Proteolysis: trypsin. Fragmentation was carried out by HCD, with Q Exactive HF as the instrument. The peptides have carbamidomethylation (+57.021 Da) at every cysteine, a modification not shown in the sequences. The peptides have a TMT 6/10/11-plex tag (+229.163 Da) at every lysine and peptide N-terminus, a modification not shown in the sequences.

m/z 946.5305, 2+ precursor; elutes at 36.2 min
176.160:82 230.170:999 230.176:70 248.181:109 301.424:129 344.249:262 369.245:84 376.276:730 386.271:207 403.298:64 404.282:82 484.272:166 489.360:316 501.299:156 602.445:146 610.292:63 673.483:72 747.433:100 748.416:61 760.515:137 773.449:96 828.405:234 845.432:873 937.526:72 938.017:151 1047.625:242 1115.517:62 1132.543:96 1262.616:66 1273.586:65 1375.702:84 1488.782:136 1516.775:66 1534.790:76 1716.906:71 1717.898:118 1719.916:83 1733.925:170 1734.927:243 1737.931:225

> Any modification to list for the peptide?
No modification to report.

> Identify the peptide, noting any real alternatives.
RDTAGDASESALLK
Estimated probability: 0.99

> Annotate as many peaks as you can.
230.170 -> whole tag; 376.276 -> y(1); 386.271 -> b(1); 484.272 -> b(2)-NH3; 489.360 -> y(2); 501.299 -> b(2); 602.445 -> y(3); 610.292 -> b(10)^2; 673.483 -> y(4); 760.515 -> y(5); 828.405 -> b(6)-NH3; 845.432 -> b(6); 937.526 -> parent-H2O^2; 938.017 -> parent-NH3^2; 1047.625 -> y(8); 1115.517 -> b(9)-NH3; 1132.543 -> b(9); 1273.586 -> b(11)-NH3; 1488.782 -> y(13)-H2O; 1516.775 -> b(13)

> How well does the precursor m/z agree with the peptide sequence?
The calculated m/z equals 946.5281; accordingly, the error equals +2.5 ppm.

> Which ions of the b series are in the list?
b1, b2, b6, b9, b10 and b13.